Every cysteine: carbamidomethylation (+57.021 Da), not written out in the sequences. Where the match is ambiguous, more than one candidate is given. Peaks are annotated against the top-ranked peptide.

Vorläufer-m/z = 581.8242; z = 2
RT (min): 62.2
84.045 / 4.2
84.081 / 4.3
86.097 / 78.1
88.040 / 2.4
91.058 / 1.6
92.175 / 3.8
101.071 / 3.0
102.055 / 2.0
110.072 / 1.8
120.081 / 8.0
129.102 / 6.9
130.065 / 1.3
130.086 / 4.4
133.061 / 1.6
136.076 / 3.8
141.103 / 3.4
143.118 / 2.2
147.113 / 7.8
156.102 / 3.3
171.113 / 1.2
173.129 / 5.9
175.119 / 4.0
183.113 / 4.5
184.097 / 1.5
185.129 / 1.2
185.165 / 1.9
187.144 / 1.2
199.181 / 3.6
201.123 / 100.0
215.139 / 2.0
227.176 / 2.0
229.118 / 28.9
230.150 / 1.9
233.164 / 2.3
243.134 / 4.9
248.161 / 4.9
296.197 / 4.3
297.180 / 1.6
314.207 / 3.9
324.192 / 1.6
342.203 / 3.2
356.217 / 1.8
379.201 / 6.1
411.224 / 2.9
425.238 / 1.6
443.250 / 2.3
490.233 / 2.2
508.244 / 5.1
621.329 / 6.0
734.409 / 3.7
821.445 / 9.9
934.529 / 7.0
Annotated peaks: 147.113 = y1 +K | 248.161 = y2 +T | 379.201 = y3 +M | 508.244 = y4 +E | 621.329 = y5 +L | 734.409 = y6 +L | 821.445 = y7 +S | 411.224 = y7²⁺ | 934.529 = y8 +L | 229.118 = b2 +DI | 342.203 = b3 +L | 129.102 = y1-H2O | 130.086 = y1-NH3 | 230.150 = y2-H2O | 490.233 = y4-H2O | 324.192 = b3-H2O | 88.040 = a1 | 201.123 = a2 | 314.207 = a3 | 199.181 = IL-CO internal | 215.139 = LE-CO internal | 227.176 = IL internal | 243.134 = LE internal | 356.217 = LLE internal | 443.250 = SLLE internal | 84.045 = immonium E-H2O | 84.081 = immonium K-NH3 | 86.097 = immonium L/I | 102.055 = immonium E
Ranking:
* DILSLLEMTK, almost certain
Modified residues: none; Molecular formula: C51H91N11O17S; Share of listed intensity explained: 83%; Bonds covered: 8 of 9; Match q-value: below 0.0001; Protein match: Histidinol-phosphate aminotransferase (hisC, B6EJ89); Position in protein: 162-171; Neutral mass: 1161.634 Da; Order not shown by the fragments: D1-I2

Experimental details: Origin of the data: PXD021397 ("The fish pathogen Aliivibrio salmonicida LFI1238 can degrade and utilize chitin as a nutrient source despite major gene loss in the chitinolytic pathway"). The sample was prepared from Aliivibrio salmonicida LFI1238. Proteolysis: trypsin. Fragmentation was carried out by HCD, with Q Exactive as the instrument.